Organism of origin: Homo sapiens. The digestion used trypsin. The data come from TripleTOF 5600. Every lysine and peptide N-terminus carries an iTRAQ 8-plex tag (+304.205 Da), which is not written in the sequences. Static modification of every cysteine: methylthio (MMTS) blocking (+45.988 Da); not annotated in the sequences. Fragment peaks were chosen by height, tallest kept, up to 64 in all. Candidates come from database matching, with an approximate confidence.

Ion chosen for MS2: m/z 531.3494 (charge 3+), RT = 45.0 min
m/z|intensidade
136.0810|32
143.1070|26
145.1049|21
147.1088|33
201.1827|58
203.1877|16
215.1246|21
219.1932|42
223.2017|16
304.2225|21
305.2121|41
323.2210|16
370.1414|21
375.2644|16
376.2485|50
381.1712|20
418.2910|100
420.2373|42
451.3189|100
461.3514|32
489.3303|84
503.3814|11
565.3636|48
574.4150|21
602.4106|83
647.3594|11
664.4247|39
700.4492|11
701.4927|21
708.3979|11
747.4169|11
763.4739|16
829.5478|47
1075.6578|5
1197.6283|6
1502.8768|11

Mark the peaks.
y1 +K at 451.3189, y2 +N at 565.3636, y3 +V at 664.4247, b1 +A at 376.2485, b2 +L at 489.3303, b3 +L at 602.4106, b4 +V at 701.4927, b5 +Q at 829.5478, a3 at 574.4150, cleaved tag at 305.2121

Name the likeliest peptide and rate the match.
ALLVQVVNK
Chance of being right: 0.99

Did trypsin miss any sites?
It has none.

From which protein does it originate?
CCAAT/enhancer-binding protein zeta (CEBPZ, Q03701), residues 382 to 390.